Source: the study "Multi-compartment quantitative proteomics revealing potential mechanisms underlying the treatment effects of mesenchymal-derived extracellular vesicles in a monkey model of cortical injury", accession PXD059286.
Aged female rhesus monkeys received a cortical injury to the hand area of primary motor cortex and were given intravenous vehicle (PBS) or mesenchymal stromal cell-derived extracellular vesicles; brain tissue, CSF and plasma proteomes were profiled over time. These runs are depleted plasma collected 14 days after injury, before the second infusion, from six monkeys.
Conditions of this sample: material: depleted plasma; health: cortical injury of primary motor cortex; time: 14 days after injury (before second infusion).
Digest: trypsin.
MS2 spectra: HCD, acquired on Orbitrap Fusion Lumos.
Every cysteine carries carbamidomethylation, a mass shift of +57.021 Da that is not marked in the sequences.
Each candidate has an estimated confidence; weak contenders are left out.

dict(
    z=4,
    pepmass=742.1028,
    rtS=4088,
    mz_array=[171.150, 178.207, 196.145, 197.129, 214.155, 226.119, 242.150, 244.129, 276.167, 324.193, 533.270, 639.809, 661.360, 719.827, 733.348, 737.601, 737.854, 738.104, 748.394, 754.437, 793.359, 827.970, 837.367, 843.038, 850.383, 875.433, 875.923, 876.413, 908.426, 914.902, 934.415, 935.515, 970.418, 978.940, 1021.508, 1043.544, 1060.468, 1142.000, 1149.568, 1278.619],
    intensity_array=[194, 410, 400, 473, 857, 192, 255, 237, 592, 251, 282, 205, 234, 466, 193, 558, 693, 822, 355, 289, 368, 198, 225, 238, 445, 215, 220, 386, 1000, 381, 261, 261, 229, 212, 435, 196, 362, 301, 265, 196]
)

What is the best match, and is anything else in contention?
{"QIVVDKYYQENFCEQICSKQETR": 0.99}

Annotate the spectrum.
  276.167 y2+
  533.270 y4+
  661.360 y5+
  748.394 y6+
  908.426 y7+
  1021.508 y8+
  1149.568 y9+
  1278.619 y10+
  639.809 y10++
  719.827 y11++
  793.359 y12++
  850.383 y13++
  914.902 y14++
  978.940 y15++
  1060.468 y16++
  1142.000 y17++
  242.150 b2+
  970.418 y15-NH3++
  324.193 b3-NH3+
  214.155 a2+
  737.601 precursor-H2O++++
  737.854 precursor-NH3++++
  244.129 internal DK
  738.104 precursor-NH3++++ M+1

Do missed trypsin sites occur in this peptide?
2 in total, after K6 and K19.

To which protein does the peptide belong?
Complement component C6 (C6, F7HG52), residues 77 to 99; the same sequence is also encoded elsewhere (other genes: 1).